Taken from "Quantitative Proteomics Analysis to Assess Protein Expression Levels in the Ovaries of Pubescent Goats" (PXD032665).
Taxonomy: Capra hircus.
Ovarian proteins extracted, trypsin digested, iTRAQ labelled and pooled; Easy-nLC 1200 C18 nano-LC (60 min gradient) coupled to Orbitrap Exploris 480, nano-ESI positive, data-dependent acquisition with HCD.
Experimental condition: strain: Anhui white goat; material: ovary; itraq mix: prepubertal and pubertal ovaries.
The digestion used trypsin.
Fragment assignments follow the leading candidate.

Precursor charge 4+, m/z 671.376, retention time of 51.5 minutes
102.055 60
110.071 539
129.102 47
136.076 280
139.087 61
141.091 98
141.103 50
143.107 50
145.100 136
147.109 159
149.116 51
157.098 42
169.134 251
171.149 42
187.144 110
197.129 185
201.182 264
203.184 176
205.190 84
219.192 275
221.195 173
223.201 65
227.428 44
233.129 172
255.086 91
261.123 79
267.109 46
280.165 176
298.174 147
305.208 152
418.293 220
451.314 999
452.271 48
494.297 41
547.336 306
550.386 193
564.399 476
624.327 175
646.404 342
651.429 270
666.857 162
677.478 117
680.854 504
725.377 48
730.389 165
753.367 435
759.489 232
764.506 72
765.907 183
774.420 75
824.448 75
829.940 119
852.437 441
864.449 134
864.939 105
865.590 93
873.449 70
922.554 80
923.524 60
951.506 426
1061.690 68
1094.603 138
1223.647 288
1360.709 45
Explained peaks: {"y1": 451.314, "y2": 564.399, "y3": 677.478, "b1": 418.293, "b2": 547.336, "b3": 646.404, "b4": 759.489, "b5": 922.554, "b7": 1094.603, "b8": 1223.647, "b9": 1360.709, "b9(2+)": 680.854, "b10(2+)": 730.389, "b11(2+)": 765.907, "b12(2+)": 829.940, "b13(2+)": 873.449, "b13-18(2+)": 864.449, "b13-17(2+)": 864.939, "int(PY-28)": 233.129, "int(PY)": 261.123, "int(EH)": 267.109, "E immonium": 102.055, "H immonium": 110.071, "Y immonium": 136.076}
Putative peptide: (+304.21)-IEVLYGDEHVAQSPYILK(+304.21)
Probability correct: 0.99
PTMs: an iTRAQ 8-plex tag on the N-terminus and an iTRAQ 8-plex tag on K18
Molecular formula: C110[13C]14H196N28[15N]2O35
Backbone bonds with an ion: 15 of 17
Organism: Capra hircus
Precursor neutral mass: 2681.475 Da
Probable co-eluting peptide: (+304.21)-FGDEVVPVTITVK(+304.21)/3 at m/z 671.40, with y2 550.386, b3 624.327, y3 651.429, b4 753.367, b5 852.437, b6 951.506, y7 1061.690